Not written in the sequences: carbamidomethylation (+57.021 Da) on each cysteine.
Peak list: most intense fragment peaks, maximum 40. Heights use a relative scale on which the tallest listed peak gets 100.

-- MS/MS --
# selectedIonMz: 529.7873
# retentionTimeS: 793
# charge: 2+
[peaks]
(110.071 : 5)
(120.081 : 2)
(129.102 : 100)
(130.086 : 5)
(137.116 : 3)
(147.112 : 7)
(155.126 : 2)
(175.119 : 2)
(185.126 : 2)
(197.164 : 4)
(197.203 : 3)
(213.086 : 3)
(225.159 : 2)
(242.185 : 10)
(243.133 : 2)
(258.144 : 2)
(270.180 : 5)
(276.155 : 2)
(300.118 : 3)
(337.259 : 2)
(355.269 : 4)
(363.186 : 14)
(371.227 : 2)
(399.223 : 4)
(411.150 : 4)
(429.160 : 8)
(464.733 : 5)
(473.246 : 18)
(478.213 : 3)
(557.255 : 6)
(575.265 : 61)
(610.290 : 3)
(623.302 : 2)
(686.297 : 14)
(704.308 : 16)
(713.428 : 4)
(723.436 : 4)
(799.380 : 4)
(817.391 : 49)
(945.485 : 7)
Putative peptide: IKIEPDSEK
Conf.: confident
Mods: none | Precursor mass error: -5.2 ppm | Backbone bonds with an ion: 8 of 8 | Stretches of unproven order: none
Peaks accounted for: 129.102 is y1-H2O, 575.265 is y5, 817.391 is y7, 473.246 is y8 2+, 704.308 is y6, 686.297 is y6-H2O, 363.186 is y3, 242.185 is b2, 429.160 is internal EPDS, 147.112 is y1, 945.485 is y8, 557.255 is y5-H2O, 464.733 is y8-NH3 2+, 130.086 is y1-NH3, 355.269 is b3, 799.380 is y7-H2O, 300.118 is internal PDS, 478.213 is y4, 213.086 is internal PD, 225.159 is b2-NH3, 276.155 is y2, 243.133 is internal IE, 371.227 is internal KIE, 337.259 is b3-H2O, 258.144 is y2-H2O

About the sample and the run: Sample origin: Homo sapiens. Experimental condition: strain: HEK293; material: cells; extract: total proteome; method: SILAC labelling; fraction: 08. The peptides come from proteins digested with trypsin. Fragmentation was done with HCD.